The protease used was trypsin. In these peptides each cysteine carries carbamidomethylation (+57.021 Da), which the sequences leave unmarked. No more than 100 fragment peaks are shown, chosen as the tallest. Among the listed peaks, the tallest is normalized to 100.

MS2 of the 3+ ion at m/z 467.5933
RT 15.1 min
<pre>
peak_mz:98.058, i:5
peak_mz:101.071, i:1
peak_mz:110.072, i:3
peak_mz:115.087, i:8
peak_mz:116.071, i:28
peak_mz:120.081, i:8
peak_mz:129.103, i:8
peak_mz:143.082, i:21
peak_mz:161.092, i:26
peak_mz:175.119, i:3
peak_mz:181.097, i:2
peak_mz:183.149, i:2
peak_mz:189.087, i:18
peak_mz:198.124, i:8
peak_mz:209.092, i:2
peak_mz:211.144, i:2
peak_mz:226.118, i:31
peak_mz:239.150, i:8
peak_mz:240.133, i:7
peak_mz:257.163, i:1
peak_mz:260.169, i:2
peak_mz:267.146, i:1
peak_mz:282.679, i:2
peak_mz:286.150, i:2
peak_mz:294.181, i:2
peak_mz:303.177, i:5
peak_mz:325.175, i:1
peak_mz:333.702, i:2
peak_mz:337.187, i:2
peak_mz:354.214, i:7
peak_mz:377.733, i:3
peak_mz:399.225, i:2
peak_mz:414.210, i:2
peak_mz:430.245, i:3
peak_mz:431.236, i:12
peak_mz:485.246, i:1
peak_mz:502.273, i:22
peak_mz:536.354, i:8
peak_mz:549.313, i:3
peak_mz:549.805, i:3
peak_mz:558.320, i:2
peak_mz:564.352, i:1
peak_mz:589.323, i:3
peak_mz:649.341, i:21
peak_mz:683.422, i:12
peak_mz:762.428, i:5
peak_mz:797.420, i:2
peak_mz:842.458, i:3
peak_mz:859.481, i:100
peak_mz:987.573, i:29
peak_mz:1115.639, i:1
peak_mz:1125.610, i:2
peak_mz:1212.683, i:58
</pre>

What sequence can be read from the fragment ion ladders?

The uncharged mass of the precursor at m/z 467.5933 (3+) is 1399.758 Da.

The y ladder begins at 19.018 (water plus a proton) and is read from the C-terminus:
y1 175.119: +156.101 = R
y2 303.177: +128.058 = Q
y3 431.236: +128.059 = Q
y4 502.273: +71.037 = A
y5 649.341: +147.068 = F
y6 762.428: +113.087 = L/I
y7 859.481: +97.053 = P
y8 987.573: +128.092 = K
y9 1115.639: +128.066 = Q
y10 1212.683: +97.044 = P
Taking the last y ion from MH+ leaves 188.08 = possibly S + T (order not shown)

Partial sequence: <188.08>PQKPLFAQQR. I and L are not distinguished.

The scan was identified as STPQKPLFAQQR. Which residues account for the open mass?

188.08 Da is ST, whose residues add up to 188.080.
Its calculated mass is 1399.757 Da, and the precursor gives 1399.758.

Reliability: 0.99
Fragment assignments:
ion	m/z
imm Q	101.07
imm F	120.08
a2	161.09
y1	175.12
int. PL-CO	183.15
b2	189.09
int. PQ-CO	198.12
int. PL	211.14
int. PQ	226.12
int. QK	257.16
y2-NH3	286.15
y2	303.18
y5++	325.18
int. PQK	354.21
y3-NH3	414.21
y7++	430.25
y3	431.24
y4-NH3	485.25
y4	502.27
b10++	549.81
y9++	558.32
int. PQKPL	564.35
y5	649.34
y6	762.43
y7-NH3	842.46
y7	859.48
y8	987.57
y9	1115.64
y10	1212.68